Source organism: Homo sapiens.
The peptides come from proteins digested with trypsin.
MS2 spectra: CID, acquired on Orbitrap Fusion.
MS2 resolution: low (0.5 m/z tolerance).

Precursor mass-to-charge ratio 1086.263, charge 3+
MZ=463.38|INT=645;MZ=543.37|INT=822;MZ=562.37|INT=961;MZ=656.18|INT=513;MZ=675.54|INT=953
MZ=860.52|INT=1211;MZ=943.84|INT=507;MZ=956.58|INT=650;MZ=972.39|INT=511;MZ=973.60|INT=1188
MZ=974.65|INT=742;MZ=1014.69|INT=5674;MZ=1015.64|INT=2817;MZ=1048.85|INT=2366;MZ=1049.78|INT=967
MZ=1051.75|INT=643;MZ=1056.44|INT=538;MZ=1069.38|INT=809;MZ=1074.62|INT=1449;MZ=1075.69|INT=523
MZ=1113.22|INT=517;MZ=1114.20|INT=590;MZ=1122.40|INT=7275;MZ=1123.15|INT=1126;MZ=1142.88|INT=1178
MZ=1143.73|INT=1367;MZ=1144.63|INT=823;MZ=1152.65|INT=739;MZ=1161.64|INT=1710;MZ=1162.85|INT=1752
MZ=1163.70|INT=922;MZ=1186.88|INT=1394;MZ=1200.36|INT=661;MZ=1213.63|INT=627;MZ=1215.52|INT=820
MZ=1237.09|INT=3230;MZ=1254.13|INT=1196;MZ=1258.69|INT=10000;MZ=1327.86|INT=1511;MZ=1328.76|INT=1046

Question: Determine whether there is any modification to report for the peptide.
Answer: Yes, the peptide has a TMT 6/10/11-plex tag on the N-terminus and a TMT 6/10/11-plex tag on K26.

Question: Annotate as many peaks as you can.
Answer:
463.38 y2
543.37 b3
562.37 y3
675.54 y4
860.52 b6
943.84 y15^2
973.60 b7
974.65 b7 M+1
1014.69 y7
1015.64 y7 M+1
1048.85 y17^2
1074.62 b8
1075.69 b8 M+1
1113.22 b19-18^2
1122.40 b19^2
1142.88 y19^2
1143.73 b9-18
1144.63 b9-18 M+1
1161.64 b9
1213.63 y9
1258.69 b10
1327.86 y10
1328.76 y10 M+1

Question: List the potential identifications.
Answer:
  (tmt)-TLVDMALTSPLQDDSINQAPLEIVSK(tmt) (99%)